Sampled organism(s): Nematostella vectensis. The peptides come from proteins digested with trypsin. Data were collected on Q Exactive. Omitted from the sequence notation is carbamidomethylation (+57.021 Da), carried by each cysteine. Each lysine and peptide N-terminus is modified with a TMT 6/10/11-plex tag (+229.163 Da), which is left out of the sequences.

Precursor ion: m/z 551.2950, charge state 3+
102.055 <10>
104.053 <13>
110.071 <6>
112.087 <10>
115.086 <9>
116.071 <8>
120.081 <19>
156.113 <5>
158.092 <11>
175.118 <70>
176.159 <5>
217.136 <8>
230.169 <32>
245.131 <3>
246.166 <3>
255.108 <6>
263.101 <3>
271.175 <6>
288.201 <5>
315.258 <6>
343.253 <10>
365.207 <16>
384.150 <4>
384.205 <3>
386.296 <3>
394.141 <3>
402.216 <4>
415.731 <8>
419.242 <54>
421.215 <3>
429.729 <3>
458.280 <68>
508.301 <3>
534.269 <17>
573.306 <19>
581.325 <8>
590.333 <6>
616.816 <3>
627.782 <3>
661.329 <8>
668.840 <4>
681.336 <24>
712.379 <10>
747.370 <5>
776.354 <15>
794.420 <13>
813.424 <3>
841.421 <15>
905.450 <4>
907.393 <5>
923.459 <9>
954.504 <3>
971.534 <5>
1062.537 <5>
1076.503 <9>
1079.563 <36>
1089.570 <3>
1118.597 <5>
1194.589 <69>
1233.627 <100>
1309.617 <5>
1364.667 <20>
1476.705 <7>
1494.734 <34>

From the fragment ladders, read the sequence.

Converting the precursor at m/z 551.2950 (3+) to neutral mass gives 1650.863 Da.

For the y series, read from the C-terminus and start from water plus a proton (19.018):
y1 175.118: +156.100 = R
y2 288.201: +113.083 = L/I
y3 419.242: +131.041 = M
y4 534.269: +115.027 = D
y5 681.336: +147.067 = F
y6 794.420: +113.084 = L/I
y7 923.459: +129.039 = E
y8 1079.563: +156.104 = R
y9 1194.589: +115.026 = D
y10 1309.617: +115.028 = D
MH+ - last y ion: 342.25 = L/I with the terminal +229.16

The b ions, taken from the N-terminus, build up from a proton (1.007):
b1 343.253: +342.246 = L/I with the terminal +229.16
b2 458.280: +115.027 = D
b3 573.306: +115.026 = D
b ion 971.534: +398.228 = a gap, not read here
b ion 1118.597: +147.063 = F
b ion 1233.627: +115.030 = D
b ion 1364.667: +131.040 = M
Last b -> MH+ - H2O (whole peptide): 269.19 = a gap, perhaps L/I + R

Record: peptide IDDREIFDMIR, matched; mass 1650.860 Da, calculated. These steps cannot tell L from I.

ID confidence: 99%
Peaks accounted for: 102.055 = immonium E, 104.053 = immonium M, 112.087 = immonium R-NH3, 120.081 = immonium F, 158.092 = y1-NH3, 175.118 = y1, 217.136 = internal MI-CO, 230.169 = cleaved tag, 245.131 = internal MI, 263.101 = internal FD, 271.175 = y2-NH3, 288.201 = y2, 315.258 = a1, 343.253 = b1, 365.207 = b4(2+), 394.141 = internal FDM, 402.216 = y3-NH3, 419.242 = y3, 421.215 = b5-NH3(2+), 429.729 = b5(2+), 458.280 = b2, 534.269 = y4, 573.306 = b3, 681.336 = y5, 712.379 = b4-NH3, 794.420 = y6, 841.421 = b5-NH3, 905.450 = y7-H2O, 923.459 = y7, 954.504 = b6-NH3, 971.534 = b6, 1062.537 = y8-NH3, 1079.563 = y8, 1118.597 = b7, 1194.589 = y9, 1233.627 = b8, 1309.617 = y10, 1364.667 = b9